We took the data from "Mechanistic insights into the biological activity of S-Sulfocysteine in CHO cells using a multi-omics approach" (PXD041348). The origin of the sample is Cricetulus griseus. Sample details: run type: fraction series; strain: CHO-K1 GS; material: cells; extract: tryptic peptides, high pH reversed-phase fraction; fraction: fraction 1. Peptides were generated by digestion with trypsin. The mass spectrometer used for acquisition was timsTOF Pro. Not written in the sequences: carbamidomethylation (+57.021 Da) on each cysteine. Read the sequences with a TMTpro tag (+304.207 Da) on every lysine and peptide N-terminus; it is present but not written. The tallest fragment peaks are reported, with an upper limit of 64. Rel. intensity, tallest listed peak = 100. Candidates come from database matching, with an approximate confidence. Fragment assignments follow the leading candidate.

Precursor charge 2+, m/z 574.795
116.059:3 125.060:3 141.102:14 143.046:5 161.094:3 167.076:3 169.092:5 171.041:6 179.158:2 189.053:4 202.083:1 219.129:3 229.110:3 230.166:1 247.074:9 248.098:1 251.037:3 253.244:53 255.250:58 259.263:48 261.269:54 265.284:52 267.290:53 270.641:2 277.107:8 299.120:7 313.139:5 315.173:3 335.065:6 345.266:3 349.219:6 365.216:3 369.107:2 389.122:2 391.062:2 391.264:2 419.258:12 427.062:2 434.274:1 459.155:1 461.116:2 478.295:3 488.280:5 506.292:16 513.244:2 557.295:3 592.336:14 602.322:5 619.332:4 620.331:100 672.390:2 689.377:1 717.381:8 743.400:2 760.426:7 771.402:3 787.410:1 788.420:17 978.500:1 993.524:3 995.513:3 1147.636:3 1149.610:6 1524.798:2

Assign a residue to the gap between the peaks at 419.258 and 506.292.
Gap 87.034: serine (S), residue mass 87.032.

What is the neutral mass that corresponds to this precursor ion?
Taking the proton mass 1.00728 off the m/z and then multiplying by 2 gives 1147.575 Da.

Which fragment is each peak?
419.258 -> b(1)+ | 506.292 -> b(2)+ | 620.331 -> b(3)+ | 717.381 -> b(4)+ | 788.420 -> b(5)+ | 488.280 -> b(2)-H2O+ | 602.322 -> b(3)-H2O+ | 771.402 -> b(5)-NH3+ | 391.264 -> a(1)+ | 478.295 -> a(2)+ | 592.336 -> a(3)+ | 760.426 -> a(5)+

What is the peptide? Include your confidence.
1) NSNPALND (good, 90%)

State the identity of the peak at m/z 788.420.
The signal at m/z 788.420 corresponds to b(5)+, namely the first 5 residues (NSNPA), charge 1+.

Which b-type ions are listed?
b1, b2, b3, b4 and b5.